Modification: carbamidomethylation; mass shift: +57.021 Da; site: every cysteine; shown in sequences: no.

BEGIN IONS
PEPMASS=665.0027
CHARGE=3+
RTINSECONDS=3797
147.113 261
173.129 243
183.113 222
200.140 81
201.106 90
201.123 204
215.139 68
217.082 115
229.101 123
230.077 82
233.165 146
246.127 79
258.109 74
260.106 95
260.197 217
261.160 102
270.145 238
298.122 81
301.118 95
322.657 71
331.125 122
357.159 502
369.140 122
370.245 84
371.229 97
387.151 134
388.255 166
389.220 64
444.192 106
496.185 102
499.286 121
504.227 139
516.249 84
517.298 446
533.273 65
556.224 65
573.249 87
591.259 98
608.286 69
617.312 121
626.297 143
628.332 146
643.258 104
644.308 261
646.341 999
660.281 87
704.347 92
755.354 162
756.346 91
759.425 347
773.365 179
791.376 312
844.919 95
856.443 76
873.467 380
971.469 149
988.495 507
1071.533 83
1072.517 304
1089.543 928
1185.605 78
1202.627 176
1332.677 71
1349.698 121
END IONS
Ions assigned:
147.113  y1
260.197  y2
388.255  y3
517.298  y4
646.341  y5
759.425  y6
873.467  y7
988.495  y8
1089.543  y9
1202.627  y10
1349.698  y11
201.123  b2
516.249  b5
644.308  b6
791.376  b7
370.245  y3-H2O
371.229  y3-NH3
499.286  y4-H2O
628.332  y5-H2O
856.443  y7-NH3
971.469  y8-NH3
1071.533  y9-H2O
1072.517  y9-NH3
1185.605  y10-NH3
1332.677  y11-NH3
844.919  y14-NH3 2+
183.113  b2-H2O
270.145  b3-H2O
626.297  b6-H2O
773.365  b7-H2O
173.129  a2
201.106  internal-PM-CO
215.139  internal-LT
217.082  internal-TD
229.101  internal-PM
230.077  internal-DN
233.165  internal-FL-CO
258.109  internal-EQ
260.106  internal-MQ
261.160  internal-FL
331.125  internal-TDN
357.159  internal-PMQ
369.140  internal-EEQ-H2O
387.151  internal-EEQ
389.220  internal-QFL
444.192  internal-SPMQ
504.227  internal-PMQF
617.312  internal-PMQFL
Candidates, best first:
* LSSPMQFLTDNLEEQIK 99%
Modified residues: none
Calculated monoisotopic mass: 1991.9874 Da
Intensity explained: 87%
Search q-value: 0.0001
Protein's organism: Synechocystis sp.
Observed mass: 1991.986 Da
Order taken from the database: L1-S2, S3-M5

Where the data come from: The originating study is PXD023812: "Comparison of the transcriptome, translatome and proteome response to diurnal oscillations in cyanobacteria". Material from Synechocystis sp. PCC 6803 substr. GT-I was analysed. Sample details: strain: PCC 6803 substrain GT-I; material: cells; medium: BG-11; setting: turbidostat photobioreactor, artificial day-night light regime, 7% CO2. The sample was digested using trypsin. The measurements used Q Exactive HF as the mass spectrometer and HCD for fragmentation.